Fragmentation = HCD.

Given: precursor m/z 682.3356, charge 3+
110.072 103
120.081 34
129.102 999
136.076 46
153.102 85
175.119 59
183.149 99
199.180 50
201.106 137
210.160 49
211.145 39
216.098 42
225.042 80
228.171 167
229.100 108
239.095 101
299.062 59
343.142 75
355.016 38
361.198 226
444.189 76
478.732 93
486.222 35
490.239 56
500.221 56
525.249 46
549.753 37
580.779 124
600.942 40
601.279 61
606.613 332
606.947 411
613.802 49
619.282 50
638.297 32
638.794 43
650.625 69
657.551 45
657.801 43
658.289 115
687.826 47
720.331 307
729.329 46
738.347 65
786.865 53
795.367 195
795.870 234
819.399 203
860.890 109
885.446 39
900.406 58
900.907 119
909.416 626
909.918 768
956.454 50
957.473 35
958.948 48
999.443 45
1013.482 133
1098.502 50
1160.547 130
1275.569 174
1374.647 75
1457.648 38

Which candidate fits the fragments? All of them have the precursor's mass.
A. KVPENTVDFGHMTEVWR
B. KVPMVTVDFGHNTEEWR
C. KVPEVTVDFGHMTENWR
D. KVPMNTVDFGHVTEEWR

KVPMNTVDFGHVTEEWR, option D. Match counts for b and y ions: 6 for A, 11 for B, 6 for C and 23 for D.

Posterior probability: 0.99
Matched peaks:
110.072 imm(H)
120.081 imm(F)
175.119 y1
201.106 internal PM-CO
210.160 b2-H2O
211.145 b2-NH3
216.098 internal NT
228.171 b2
229.100 internal PM
343.142 internal PMN
361.198 y2
444.189 internal PMNT
478.732 y7++
490.239 y3
580.779 y9++
601.279 y4-H2O
606.613 y15+++
606.947 y15+++ M+1
613.802 b11++
619.282 y4
638.297 y10++
638.794 y10++ M+1
658.289 internal PMNTVD
687.826 y11++
720.331 y5
738.347 y12++
786.865 y13-NH3++
795.367 y13++
795.870 y13++ M+1
819.399 y6
860.890 y14++
885.446 b8
900.406 y15-H2O++
900.907 y15-NH3++
909.416 y15++
909.918 y15++ M+1
956.454 y7
958.948 y16++
1013.482 y8
1160.547 y9
1275.569 y10
1374.647 y11